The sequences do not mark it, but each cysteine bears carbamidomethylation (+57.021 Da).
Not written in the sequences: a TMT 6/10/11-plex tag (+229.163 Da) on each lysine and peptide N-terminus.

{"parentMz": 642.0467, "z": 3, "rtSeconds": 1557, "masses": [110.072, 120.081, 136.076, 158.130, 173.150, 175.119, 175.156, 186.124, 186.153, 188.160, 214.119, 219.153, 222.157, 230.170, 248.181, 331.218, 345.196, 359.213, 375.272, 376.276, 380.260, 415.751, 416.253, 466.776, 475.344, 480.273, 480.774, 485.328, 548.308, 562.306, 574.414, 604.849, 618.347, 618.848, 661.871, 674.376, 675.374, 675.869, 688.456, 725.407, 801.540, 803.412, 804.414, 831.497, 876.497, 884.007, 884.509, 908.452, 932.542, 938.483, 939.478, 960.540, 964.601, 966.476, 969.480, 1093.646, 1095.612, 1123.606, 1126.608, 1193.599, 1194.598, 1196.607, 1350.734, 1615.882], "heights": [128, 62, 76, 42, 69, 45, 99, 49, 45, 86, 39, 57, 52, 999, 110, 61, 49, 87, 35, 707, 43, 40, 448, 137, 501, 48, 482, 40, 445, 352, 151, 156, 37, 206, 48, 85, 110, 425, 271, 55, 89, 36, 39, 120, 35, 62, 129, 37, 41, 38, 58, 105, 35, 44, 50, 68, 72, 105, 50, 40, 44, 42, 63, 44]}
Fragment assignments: [(230.170, "intact tag"), (376.276, "y(1)"), (475.344, "y(2)"), (480.774, "b(4)²⁺"), (416.253, "b(3)²⁺"), (675.869, "b(7)²⁺"), (562.306, "b(5)²⁺"), (688.456, "y(4)"), (618.848, "b(6)²⁺"), (574.414, "y(3)"), (831.497, "b(3)"), (1123.606, "b(5)"), (960.540, "b(4)"), (801.540, "y(5)"), (359.213, "b(1)"), (136.076, "immonium Y"), (1095.612, "a(5)"), (1093.646, "y(7)"), (1350.734, "b(7)"), (331.218, "a(1)"), (725.407, "b(8)²⁺"), (186.124, "int NV-CO"), (932.542, "a(4)"), (214.119, "int NV"), (964.601, "y(6)")]
Putative peptide: EKDEYINVVK, 0.99
Elemental formula: C79[13C]12H149N16[15N]3O25; Monoisotopic mass: 1923.1286 Da; Share of listed intensity explained: 67%; Bonds covered: 8 of 9; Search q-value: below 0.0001

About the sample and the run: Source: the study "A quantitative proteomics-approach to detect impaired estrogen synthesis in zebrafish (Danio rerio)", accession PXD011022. Derived from Danio rerio. Sample conditions: material: testis; time: 21 days exposure. The peptides result from digestion with trypsin. Measurements were performed with Q Exactive as the instrument.